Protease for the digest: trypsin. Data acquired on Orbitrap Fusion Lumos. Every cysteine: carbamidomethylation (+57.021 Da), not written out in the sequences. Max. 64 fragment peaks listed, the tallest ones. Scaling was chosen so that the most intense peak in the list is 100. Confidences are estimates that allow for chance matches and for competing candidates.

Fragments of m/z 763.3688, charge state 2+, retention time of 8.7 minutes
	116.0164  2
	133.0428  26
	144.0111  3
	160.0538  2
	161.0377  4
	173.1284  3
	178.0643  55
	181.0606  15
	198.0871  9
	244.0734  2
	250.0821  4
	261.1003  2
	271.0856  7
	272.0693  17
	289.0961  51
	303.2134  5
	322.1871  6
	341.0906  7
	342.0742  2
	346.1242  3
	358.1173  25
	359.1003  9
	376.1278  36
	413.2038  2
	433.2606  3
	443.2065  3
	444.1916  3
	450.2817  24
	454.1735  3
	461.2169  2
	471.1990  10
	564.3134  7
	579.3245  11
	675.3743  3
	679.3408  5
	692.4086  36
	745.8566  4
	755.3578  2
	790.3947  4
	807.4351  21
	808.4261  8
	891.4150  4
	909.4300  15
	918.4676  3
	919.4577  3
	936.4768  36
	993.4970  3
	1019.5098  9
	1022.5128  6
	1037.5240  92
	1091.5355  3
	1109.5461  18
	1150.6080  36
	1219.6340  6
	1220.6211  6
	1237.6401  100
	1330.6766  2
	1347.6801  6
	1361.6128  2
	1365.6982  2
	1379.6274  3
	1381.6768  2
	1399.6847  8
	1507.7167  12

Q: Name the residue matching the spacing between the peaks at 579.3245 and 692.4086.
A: The distance between the peaks is 113.0841, which fits the residue mass of leucine or isoleucine (L/I), 113.0841.

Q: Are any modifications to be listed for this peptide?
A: Nope.

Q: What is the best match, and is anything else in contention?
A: CQSLTEDLEFRK
Est. probability: 0.99

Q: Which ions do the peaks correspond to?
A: y10 (1237.6401); y8 (1037.5240); b2 (289.0961); y5 (692.4086); b3 (376.1278); y9 (1150.6080); y7 (936.4768); a1 (133.0428); b3-H2O (358.1173); y3 (450.2817); y6 (807.4351); b2-NH3 (272.0693); y4 (579.3245); b4-H2O (471.1990); b3-NH3 (359.1003); y8-H2O (1019.5098); b2-H2O (271.0856); y11-H2O (1347.6801); y10-NH3 (1220.6211); y10-H2O (1219.6340); y2 (303.2134); y7-H2O (918.4676); int. TED (346.1242); b11 (1379.6274); y7-NH3 (919.4577); a2 (261.1003); y11 (1365.6982); b11-H2O (1361.6128)

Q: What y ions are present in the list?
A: y2, y3, y4, y5, y6, y7, y8, y9, y10 and y11.